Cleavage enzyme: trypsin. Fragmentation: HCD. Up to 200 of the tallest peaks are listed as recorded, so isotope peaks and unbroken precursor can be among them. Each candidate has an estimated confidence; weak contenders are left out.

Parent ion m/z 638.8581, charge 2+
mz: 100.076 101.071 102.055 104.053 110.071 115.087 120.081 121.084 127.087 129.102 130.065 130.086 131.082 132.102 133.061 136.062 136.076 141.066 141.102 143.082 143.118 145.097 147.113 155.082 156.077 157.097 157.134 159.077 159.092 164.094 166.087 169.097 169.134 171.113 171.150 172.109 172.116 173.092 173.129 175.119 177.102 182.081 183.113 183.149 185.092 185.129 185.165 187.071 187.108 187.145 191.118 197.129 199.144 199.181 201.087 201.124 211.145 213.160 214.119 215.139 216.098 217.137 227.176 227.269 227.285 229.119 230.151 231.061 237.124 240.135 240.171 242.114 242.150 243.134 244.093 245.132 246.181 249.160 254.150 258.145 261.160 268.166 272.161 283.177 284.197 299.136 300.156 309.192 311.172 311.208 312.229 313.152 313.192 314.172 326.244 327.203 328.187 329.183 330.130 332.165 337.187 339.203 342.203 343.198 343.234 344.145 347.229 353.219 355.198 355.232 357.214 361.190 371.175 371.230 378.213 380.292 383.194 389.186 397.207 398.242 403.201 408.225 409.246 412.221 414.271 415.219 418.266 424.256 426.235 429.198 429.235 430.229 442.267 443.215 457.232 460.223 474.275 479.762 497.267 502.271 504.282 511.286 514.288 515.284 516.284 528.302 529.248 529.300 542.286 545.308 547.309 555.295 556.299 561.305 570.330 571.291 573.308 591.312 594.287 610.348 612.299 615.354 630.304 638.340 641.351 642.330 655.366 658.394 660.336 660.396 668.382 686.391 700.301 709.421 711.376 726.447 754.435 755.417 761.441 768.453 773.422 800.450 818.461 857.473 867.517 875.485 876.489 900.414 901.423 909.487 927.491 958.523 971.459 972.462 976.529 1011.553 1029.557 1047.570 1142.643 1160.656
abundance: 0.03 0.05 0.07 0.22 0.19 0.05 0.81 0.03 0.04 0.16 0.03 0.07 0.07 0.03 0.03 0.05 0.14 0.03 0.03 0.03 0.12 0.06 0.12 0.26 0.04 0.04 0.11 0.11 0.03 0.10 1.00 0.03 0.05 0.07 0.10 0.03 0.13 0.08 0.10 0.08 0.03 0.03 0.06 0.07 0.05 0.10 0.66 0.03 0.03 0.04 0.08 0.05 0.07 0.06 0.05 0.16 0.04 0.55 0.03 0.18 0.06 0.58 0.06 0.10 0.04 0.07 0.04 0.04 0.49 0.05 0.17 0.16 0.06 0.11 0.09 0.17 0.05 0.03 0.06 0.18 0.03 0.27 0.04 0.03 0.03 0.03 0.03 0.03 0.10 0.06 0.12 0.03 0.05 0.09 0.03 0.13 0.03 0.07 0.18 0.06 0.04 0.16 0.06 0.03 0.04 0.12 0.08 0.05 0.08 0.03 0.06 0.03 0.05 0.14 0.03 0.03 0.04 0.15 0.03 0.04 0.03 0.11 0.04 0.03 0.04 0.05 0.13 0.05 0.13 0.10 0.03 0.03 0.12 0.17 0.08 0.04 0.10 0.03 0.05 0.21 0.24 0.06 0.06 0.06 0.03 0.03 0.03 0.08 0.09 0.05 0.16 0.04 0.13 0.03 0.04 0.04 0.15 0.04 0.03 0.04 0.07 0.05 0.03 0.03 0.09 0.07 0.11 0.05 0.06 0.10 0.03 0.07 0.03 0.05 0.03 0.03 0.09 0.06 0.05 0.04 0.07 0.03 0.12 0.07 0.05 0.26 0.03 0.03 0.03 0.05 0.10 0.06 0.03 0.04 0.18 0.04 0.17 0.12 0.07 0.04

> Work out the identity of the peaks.
166.087 → y1 +F
237.124 → y2 +A
504.282 → y5 +PGI
591.312 → y6 +S
245.132 → b2 +MI
332.165 → b3 +S
389.186 → b4 +G
502.271 → b5 +I
615.354 → b6 +L
686.391 → b7 +A
773.422 → b8 +S
927.491 → b10 +PG
573.308 → y6-H2O
371.175 → b4-H2O
668.382 → b7-H2O
755.417 → b8-H2O
909.487 → b10-H2O
217.137 → a2
361.190 → a4
474.275 → a5
658.394 → a7
240.135 → int(ISG-H2O)
242.114 → int(SPG)
242.150 → int(GIA)
254.150 → int(LAS-H2O)
258.145 → int(ISG)
268.166 → int(PGI)
272.161 → int(LAS)
284.197 → int(GIL)
313.152 → int(ASPG)
339.203 → int(PGIA)
355.198 → int(SPGI)
355.232 → int(GILA)
371.230 → int(ISGI)
104.053 → immonium M
120.081 → immonium F
121.084 → immonium F M+1

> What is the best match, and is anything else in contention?
MISGILASPGIAF
Certainty: strong, 90%